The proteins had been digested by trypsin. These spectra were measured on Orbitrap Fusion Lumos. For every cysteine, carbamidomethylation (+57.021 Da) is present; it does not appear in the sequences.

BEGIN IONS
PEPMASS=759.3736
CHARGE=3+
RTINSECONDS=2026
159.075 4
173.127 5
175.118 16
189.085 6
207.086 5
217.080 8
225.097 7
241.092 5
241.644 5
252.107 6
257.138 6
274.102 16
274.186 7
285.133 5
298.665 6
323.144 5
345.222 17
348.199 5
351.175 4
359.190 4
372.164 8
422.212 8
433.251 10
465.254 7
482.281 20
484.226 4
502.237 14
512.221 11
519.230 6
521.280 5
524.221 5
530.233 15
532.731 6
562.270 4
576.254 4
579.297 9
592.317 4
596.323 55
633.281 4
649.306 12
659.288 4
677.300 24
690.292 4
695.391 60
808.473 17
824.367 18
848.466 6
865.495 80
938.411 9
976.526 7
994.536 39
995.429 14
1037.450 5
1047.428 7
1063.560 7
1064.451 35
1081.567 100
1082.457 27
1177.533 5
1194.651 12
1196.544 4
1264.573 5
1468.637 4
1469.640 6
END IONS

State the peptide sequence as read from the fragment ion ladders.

In neutral form, the 3+ precursor at m/z 759.3736 has a mass of 2275.099 Da.

y series, read from the C-terminus, beginning at water plus a proton (19.018):
y1 175.118: +156.100 = R
y2 274.186: +99.068 = V
y3 345.222: +71.036 = A
y4 482.281: +137.059 = H
y5 596.323: +114.042 = N
y6 695.391: +99.068 = V
y7 808.473: +113.082 = L/I
y8 865.495: +57.022 = G
y9 994.536: +129.041 = E
y10 1081.567: +87.031 = S
y11 1194.651: +113.084 = L/I
MH+ minus the last y ion: 1081.46 = a gap, left open

Reading the b ions from the N-terminus, with a proton (1.007) as the start:
b2 159.075: +158.068 = possibly A + S, or G + T (order not shown)
b? 530.233: +371.158 = a gap, left open
b? 677.300: +147.067 = F
b? 824.367: +147.067 = F
b? 938.411: +114.044 = N
b? 995.429: +57.018 = G
b? 1082.457: +87.028 = S
b? 1468.637: +386.180 = a gap, left open

The steps fix <158.068><371.158>FFNGSLSEGLVNHAVR, where a mass stands for residues that they leave open. Leu and Ile weigh the same, so both are written L.

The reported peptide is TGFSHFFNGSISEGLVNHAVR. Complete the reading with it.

158.068 Da is TG, whose residues add up to 158.069.
371.158 Da is FSH, whose residues add up to 371.159.
The whole peptide comes to 2275.113 Da, against 2275.099 measured.

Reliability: 99%
Labelled peaks: b2 159.075; y1 175.118; internal-SE-CO 189.085; internal-SH-H2O 207.086; internal-SE 217.080; internal-SH 225.097; y4²⁺ 241.644; internal-NH 252.107; internal-HF-CO 257.138; internal-SEG 274.102; y2 274.186; internal-HF 285.133; y5²⁺ 298.665; internal-NHA 323.144; y3 345.222; y6²⁺ 348.199; internal-VNH 351.175; internal-FSH 372.164; internal-VNHA 422.212; y8²⁺ 433.251; y4-NH3 465.254; y4 482.281; a5 502.237; b5-H2O 512.221; internal-FSHF 519.230; b5 530.233; b10-H2O²⁺ 532.731; y5-NH3 579.297; y5 596.323; b12-NH3²⁺ 633.281; a6 649.306; b6-H2O 659.288; b6 677.300; y6 695.391; y7 808.473; b7 824.367; y8-NH3 848.466; y8 865.495; b8 938.411; y9-H2O 976.526; y9 994.536; b9 995.429; y10-H2O 1063.560; b10-H2O 1064.451; y10 1081.567; b10 1082.457; b11-H2O 1177.533; y11 1194.651; b12-H2O 1264.573; b14 1468.637; b14+i 1469.640